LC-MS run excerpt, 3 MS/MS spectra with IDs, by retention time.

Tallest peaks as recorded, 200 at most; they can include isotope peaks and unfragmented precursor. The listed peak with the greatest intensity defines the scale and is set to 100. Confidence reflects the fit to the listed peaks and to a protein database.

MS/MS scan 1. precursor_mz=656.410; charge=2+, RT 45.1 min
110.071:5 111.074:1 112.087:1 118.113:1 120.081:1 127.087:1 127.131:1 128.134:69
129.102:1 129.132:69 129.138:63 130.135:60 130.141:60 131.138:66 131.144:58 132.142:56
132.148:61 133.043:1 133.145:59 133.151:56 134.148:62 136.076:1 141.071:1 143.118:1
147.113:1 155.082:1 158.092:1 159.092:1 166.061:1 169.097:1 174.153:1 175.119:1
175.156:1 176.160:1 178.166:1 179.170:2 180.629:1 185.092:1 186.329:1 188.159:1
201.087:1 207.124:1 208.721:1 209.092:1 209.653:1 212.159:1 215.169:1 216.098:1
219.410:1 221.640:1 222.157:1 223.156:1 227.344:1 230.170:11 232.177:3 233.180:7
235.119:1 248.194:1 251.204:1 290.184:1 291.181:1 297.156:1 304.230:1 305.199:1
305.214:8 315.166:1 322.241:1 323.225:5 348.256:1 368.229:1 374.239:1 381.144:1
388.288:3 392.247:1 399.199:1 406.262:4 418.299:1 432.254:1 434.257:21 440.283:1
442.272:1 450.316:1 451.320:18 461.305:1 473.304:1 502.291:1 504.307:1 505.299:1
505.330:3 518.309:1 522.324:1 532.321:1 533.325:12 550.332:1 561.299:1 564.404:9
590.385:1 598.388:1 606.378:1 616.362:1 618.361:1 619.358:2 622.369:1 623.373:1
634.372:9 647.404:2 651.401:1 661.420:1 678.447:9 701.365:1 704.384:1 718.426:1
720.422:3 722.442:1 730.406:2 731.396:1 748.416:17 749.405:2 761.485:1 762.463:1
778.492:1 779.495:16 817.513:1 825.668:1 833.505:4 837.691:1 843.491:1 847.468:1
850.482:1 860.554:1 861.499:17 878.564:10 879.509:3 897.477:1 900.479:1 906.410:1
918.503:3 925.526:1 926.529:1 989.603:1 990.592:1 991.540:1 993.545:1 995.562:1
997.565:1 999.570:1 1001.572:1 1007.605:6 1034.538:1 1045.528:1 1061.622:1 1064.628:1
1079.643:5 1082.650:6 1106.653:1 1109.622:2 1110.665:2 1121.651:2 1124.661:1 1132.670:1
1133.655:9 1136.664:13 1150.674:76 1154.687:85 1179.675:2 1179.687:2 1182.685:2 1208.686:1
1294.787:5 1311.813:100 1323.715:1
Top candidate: (tmtpro)-EVAGSIK(tmtpro)
ID confidence: 0.90
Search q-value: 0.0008; Observed mass: 1310.805 Da; Stretches of unproven order: A3-S5
Fragment annotation:
ion	m/z
reporter ion	127.131
reporter ion	128.134
reporter ion	129.132
reporter ion	129.138
reporter ion	130.135
reporter ion	130.141
reporter ion	131.138
reporter ion	131.144
reporter ion	132.142
reporter ion	132.148
reporter ion	133.145
reporter ion	133.151
reporter ion	134.148
int AGS	216.098
intact tag	305.214
int VAGS	315.166
a(1)+	406.262
b(1)+	434.257
y(1)+	451.320
a(2)+	505.330
b(2)+	533.325
y(2)+	564.404
prec-H2O++	647.404
a(5)+	720.422
b(5)-H2O+	730.406
b(5)+	748.416
y(5)-H2O+	761.485
y(5)-NH3+	762.463
y(5)+	779.495
a(6)+	833.505
b(6)-H2O+	843.491
y(6)-H2O+	860.554
b(6)+	861.499
y(6)+	878.564
prec+	1311.813

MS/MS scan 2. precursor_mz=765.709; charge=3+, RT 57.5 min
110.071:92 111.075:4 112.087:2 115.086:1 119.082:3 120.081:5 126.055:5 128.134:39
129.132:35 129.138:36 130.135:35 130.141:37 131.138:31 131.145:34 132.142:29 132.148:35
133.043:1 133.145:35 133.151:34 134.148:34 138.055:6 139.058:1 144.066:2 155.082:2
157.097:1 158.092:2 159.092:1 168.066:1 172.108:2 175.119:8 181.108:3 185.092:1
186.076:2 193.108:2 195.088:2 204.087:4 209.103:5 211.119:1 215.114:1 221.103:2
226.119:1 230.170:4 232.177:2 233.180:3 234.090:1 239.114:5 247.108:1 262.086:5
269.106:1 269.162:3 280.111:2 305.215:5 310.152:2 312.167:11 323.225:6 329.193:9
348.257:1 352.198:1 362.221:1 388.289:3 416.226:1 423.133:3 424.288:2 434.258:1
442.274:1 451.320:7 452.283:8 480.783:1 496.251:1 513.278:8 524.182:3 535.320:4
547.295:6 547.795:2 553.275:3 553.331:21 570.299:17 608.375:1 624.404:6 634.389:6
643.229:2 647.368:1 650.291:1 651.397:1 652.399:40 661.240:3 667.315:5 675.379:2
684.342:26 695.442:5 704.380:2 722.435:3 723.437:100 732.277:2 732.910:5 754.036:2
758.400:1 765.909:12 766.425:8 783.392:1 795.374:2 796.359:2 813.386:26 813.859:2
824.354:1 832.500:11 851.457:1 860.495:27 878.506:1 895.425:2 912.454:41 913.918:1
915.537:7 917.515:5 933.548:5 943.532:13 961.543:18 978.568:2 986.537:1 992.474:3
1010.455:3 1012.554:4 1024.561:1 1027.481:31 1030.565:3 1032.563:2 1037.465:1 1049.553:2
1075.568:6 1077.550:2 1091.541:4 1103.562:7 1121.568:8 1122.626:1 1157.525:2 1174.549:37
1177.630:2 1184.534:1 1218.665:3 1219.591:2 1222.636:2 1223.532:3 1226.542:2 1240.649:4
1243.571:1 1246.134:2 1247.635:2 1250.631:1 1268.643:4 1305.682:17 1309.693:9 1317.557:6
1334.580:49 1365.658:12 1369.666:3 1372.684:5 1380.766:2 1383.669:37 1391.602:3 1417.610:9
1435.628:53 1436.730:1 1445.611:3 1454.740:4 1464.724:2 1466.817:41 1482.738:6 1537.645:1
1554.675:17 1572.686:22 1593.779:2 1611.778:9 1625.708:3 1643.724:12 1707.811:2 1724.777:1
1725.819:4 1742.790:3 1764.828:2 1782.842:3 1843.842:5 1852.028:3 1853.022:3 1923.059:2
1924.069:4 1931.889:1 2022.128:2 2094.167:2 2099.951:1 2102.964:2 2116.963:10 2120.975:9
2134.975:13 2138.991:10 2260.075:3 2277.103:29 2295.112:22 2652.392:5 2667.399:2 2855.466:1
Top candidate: (tmtpro)-FTVAHTC(cam)FDVENGPSPGR
ID confidence: 0.99
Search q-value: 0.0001; Observed mass: 2294.105 Da; Stretches of unproven order: P16-G17
Fragment annotation:
ion	m/z
H immonium	110.071
H immonium isotope	111.075
R-NH3 immonium	112.087
F immonium	120.081
reporter ion	128.134
reporter ion	129.132
reporter ion	129.138
reporter ion	130.135
reporter ion	130.141
reporter ion	131.138
reporter ion	131.145
reporter ion	132.142
reporter ion	132.148
C(cam) immonium	133.043
reporter ion	133.145
reporter ion	133.151
reporter ion	134.148
int GP	155.082
int PS-CO	157.097
y(1)-NH3+	158.092
y(1)+	175.119
int AH-CO	181.108
int PS	185.092
int AH	209.103
int HT-CO	211.119
y(2)-NH3+	215.114
int HT-H2O	221.103
int TC(cam)-CO	234.090
int HT	239.114
int TC(cam)	262.086
intact tag	305.215
int AHT	310.152
y(3)-NH3+	312.167
y(3)+	329.193
y(4)+	416.226
int C(cam)FD	423.133
a(1)+	424.288
b(1)+	452.283
y(5)-NH3+	496.251
y(5)+	513.278
int TC(cam)FD	524.182
b(2)-H2O+	535.320
y(6)-NH3+	553.275
b(2)+	553.331
y(6)+	570.299
a(3)+	624.404
b(3)-H2O+	634.389
b(3)+	652.399
y(7)-NH3+	667.315
y(7)+	684.342
a(4)+	695.442
b(4)+	723.437
y(8)-H2O+	795.374
y(8)-NH3+	796.359
y(8)+	813.386
y(15)-NH3++	813.859
a(5)+	832.500
b(5)+	860.495
y(9)-NH3+	895.425
y(9)+	912.454
y(17)-NH3++	913.918
a(6)+	933.548
b(6)-H2O+	943.532
b(6)+	961.543
y(10)-NH3+	1010.455
y(10)+	1027.481
b(7)-H2O+	1103.562
b(7)+	1121.568
y(11)-NH3+	1157.525
y(11)+	1174.549
a(8)+	1240.649
b(8)-H2O+	1250.631
b(8)+	1268.643
y(12)-NH3+	1317.557
y(12)+	1334.580
b(9)-H2O+	1365.658
b(9)+	1383.669
y(13)-H2O+	1417.610
y(13)+	1435.628
a(10)+	1454.740
b(10)-H2O+	1464.724
b(10)+	1482.738
y(14)-H2O+	1554.675
y(14)+	1572.686
b(11)-H2O+	1593.779
b(11)+	1611.778
y(15)-H2O+	1625.708
y(15)+	1643.724
b(12)-H2O+	1707.811
y(16)-H2O+	1724.777
b(12)+	1725.819
y(16)+	1742.790
b(13)-H2O+	1764.828
b(13)+	1782.842
y(17)+	1843.842
prec+	2295.112

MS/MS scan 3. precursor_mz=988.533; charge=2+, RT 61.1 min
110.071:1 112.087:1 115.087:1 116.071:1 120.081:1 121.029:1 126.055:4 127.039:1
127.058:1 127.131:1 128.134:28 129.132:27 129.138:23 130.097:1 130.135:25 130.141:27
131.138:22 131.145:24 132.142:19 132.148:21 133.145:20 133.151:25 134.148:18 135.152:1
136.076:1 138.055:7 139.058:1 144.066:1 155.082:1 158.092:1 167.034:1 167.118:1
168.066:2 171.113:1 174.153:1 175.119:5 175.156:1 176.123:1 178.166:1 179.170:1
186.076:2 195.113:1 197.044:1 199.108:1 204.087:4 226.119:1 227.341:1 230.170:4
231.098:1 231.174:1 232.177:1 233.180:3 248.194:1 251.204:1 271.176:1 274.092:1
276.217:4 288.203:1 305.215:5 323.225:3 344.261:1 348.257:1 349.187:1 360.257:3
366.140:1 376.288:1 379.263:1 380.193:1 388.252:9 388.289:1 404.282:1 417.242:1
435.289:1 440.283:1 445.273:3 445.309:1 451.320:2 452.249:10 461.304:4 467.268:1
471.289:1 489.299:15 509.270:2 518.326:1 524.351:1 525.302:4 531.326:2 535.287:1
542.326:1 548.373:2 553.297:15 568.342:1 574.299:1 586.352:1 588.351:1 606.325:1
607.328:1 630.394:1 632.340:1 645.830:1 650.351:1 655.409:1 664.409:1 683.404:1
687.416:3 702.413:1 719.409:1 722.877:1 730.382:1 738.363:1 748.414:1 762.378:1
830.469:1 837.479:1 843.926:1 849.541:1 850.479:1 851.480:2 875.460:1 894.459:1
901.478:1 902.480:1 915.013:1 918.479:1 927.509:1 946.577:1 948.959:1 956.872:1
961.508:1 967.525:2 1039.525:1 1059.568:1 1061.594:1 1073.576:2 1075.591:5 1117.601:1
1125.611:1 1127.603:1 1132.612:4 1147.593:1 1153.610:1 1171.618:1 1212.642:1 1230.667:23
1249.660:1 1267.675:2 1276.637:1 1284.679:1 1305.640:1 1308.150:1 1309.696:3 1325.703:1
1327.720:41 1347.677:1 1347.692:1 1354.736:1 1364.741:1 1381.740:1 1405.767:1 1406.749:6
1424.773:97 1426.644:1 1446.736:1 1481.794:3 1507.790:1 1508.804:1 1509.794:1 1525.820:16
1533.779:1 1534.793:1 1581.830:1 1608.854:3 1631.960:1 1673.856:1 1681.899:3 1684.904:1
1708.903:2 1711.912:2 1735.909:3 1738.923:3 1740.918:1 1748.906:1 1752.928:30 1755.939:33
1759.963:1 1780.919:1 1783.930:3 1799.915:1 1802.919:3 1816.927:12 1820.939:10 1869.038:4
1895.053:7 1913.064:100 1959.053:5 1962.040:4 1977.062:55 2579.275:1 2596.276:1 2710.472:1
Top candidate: (tmtpro)-M(ox)TPPPGPQYGVGSVLR
ID confidence: 0.90
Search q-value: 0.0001; Observed mass: 1975.051 Da; Stretches of unproven order: P7-Q8, G12-V14
Fragment annotation:
ion	m/z
R-NH3 immonium	112.087
reporter ion	127.131
reporter ion	128.134
reporter ion	129.132
reporter ion	129.138
reporter ion	130.135
reporter ion	130.141
reporter ion	131.138
reporter ion	131.145
reporter ion	132.142
reporter ion	132.148
reporter ion	133.145
reporter ion	133.151
reporter ion	134.148
reporter ion	135.152
Y immonium	136.076
y(1)-NH3+	158.092
y(1)+	175.119
y(1)+ isotope	176.123
y(2)-NH3+	271.176
y(2)+	288.203
intact tag	305.215
b(1)+	452.249
b(2)-CH4SO+	489.299
a(2)+	525.302
y(5)+	531.326
b(2)-H2O+	535.287
b(2)+	553.297
b(3)-CH4SO+	586.352
y(12)-H2O++	606.325
y(6)+	630.394
b(3)-H2O+	632.340
b(3)+	650.351
b(4)-CH4SO+	683.404
y(7)+	687.416
b(6)-CH4SO+	837.479
y(8)+	850.479
b(6)+	901.478
y(9)-NH3+	961.508
y(10)+	1075.591
y(11)+	1132.612
y(12)-NH3+	1212.642
y(13)-NH3+	1309.696
b(11)-CH4SO+	1381.740
y(14)-H2O+	1405.767
y(14)-NH3+	1406.749
y(15)-NH3+	1507.790
y(15)-NH3+ isotope	1508.804
b(15)-H2O+	1783.930

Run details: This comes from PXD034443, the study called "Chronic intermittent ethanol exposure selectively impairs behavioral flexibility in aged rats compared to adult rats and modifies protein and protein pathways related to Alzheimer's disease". The sample was obtained from Rattus norvegicus. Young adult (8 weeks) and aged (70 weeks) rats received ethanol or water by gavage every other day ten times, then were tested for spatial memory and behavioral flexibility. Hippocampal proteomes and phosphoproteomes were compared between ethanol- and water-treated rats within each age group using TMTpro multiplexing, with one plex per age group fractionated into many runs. Recorded for this sample: material: hippocampus; time: aged (70 weeks old at start); tmt mix: ethanol gavage and water gavage rats; fraction: 3. Digested with trypsin. Measurements were performed with Q Exactive HF as the instrument.